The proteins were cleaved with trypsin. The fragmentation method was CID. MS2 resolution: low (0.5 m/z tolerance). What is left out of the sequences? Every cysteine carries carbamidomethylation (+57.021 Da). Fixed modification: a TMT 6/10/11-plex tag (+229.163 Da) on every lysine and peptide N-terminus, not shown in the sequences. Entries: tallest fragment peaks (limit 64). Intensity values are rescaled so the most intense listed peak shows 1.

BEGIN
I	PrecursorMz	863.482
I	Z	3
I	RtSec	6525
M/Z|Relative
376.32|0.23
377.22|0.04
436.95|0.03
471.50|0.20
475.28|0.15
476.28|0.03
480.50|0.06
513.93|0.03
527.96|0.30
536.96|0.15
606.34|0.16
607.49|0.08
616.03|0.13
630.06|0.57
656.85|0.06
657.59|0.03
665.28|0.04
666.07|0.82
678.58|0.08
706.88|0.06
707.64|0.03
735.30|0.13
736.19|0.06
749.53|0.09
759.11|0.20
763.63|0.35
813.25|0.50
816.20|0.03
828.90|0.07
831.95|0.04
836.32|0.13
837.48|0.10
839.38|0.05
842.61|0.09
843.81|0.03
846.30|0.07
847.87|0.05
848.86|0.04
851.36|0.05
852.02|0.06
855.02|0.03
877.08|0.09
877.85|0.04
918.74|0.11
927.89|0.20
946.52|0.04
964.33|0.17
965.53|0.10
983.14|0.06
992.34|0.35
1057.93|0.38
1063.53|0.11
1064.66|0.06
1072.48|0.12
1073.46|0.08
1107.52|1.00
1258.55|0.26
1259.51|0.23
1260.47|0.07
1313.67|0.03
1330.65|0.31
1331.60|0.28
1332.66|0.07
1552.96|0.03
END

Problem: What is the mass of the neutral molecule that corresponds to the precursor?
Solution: The neutral mass is 2587.424 Da, from (m/z − 1.00728) × 3.

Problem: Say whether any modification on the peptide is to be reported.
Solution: No, nothing to report.

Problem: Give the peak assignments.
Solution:
1107.52	b(18)++
666.07	y(10)++
630.06	b(9)++
813.25	b(13)++
1057.93	b(17)++
992.34	b(16)++
763.63	b(12)++
1330.65	y(10)+
1331.60	y(10)+ M+1
1258.55	b(9)+
1259.51	b(9)+ M+1
376.32	y(1)+
759.11	y(11)++
927.89	b(15)++
964.33	y(6)+
606.34	y(3)+
475.28	y(2)+
536.96	b(8)++
836.32	y(5)+
735.30	y(4)+
1072.48	b(8)+
918.74	b(15)-H2O++ or b(15)-NH3++
1063.53	y(7)+
965.53	y(6)+ M+1
877.08	b(14)++
678.58	b(10)++
1073.46	b(8)+ M+1
607.49	y(3)+ M+1
706.88	b(11)++
656.85	y(10)-H2O++
1064.66	y(7)+ M+1
736.19	y(4)+ M+1
377.22	y(1)+ M+1
1313.67	y(10)-NH3+
476.28	y(2)+ M+1

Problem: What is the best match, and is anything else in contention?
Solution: HGVSYVSLWPGLVQTEMVK
Estimated probability: 0.99